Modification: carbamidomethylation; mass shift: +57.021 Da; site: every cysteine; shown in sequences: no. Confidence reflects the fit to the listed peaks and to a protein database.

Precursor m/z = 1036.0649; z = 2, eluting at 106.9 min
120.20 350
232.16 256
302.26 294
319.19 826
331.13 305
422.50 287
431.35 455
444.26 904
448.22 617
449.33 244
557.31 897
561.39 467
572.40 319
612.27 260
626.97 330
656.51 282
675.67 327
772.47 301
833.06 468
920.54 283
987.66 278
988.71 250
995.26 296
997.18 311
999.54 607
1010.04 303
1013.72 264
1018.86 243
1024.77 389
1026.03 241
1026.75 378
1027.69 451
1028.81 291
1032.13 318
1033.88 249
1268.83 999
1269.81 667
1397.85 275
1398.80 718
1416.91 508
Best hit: [Carbamyl]-FKELIEPLADALGAAVGASR
Est. probability: 0.35
Annotation:
987.66	y11
1268.83	y14 +PLA
1397.85	y15 +E
319.19	b2 +[Carbamyl]-FK
448.22	b3 +E
561.39	b4 +L
1013.72	b8
302.26	b2-NH3
431.35	b3-NH3
656.51	b5-H2O
1026.75	parent-H2O++
120.20	Imm-F
449.33	b3 iso1
1269.81	y14 iso1

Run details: The biological material was derived from Methylorubrum extorquens PA1. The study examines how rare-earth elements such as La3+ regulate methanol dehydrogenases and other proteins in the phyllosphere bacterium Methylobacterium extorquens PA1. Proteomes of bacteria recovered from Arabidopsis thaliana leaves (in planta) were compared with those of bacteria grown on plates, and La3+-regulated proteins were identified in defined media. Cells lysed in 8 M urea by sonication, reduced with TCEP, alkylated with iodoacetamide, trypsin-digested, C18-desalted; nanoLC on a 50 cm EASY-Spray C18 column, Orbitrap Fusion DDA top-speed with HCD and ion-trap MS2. Sample conditions: strain: PA1; material: bacterial cells. Digestion protease: trypsin. Fragmentation: HCD; instrument: Orbitrap Fusion. Fragment m/z values are accurate only to about 0.5.